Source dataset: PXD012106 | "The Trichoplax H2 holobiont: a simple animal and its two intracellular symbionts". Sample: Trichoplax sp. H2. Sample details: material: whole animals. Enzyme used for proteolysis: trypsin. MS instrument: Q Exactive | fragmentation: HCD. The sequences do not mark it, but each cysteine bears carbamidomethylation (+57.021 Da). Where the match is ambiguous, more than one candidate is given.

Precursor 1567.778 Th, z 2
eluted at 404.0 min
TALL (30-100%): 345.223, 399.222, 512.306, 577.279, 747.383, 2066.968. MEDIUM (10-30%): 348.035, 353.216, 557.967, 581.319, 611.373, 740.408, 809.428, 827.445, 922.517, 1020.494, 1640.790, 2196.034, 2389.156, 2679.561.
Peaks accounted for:
577.279 y5
747.383 y7 +GI
1020.494 y9 +CL
399.222 b4
512.306 b5 +L
611.373 b6 +V
740.408 b7 +E
827.445 b8 +S
809.428 b8-H2O
922.517 b9-H2O
Leading candidate: AVIDLVESIEPESINYENVCLGITEEAK - probable, 90%
Mods: only the fixed ones
Elemental formula: C136H220N32O50S
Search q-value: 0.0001
Source protein: Fimbrin (TRIADDRAFT_59479, B3S5U5)
Protein positions: 545-572
Neutral mass: 3133.541 Da